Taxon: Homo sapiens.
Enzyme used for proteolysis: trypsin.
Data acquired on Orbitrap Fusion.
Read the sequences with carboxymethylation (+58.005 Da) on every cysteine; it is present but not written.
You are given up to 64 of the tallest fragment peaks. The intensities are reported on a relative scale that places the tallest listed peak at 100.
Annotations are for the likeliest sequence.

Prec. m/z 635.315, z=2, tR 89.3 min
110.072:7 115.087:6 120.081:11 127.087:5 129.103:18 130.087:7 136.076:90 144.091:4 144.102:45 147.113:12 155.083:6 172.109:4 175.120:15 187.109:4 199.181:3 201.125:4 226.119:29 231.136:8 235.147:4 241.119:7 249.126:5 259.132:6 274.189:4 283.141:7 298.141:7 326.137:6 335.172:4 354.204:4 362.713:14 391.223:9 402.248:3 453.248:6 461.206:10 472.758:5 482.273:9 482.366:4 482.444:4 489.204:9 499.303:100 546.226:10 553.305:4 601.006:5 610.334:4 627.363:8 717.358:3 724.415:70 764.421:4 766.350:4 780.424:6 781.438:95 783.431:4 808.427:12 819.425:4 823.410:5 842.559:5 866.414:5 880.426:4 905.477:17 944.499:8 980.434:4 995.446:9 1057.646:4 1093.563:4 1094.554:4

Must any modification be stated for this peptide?
Yes. On the peptide: cyclisation to pyroglutamate on the N-terminus.

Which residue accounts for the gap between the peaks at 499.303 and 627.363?
The peaks are 128.060 apart, matching glutamine (Q) with residue mass 128.059.

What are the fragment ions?
y4 499.303, y7 781.438, Imm-Y 136.076, y6 724.415, internal PQ 226.119, y1 175.120, y6²⁺ 362.713, b5 546.226, a4 461.206, b4 489.204, y7²⁺ 391.223, y4-NH3 482.273, y8 944.499, y5 627.363, a3 298.141, internal GPQ 283.141, b3 326.137, internal QPQV 453.248, internal GP 155.083, internal GP-CO 127.087, y8²⁺ 472.758, y2 274.189, y7-NH3 764.421, y6-NH3²⁺ 354.204, y5-NH3 610.334, y3 402.248

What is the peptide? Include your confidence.
- (pyro)-QDVYGPQPQVR | 99%

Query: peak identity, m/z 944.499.
What appears at m/z 944.499 is y8, namely the last 8 residues (YGPQPQVR), charge 1+.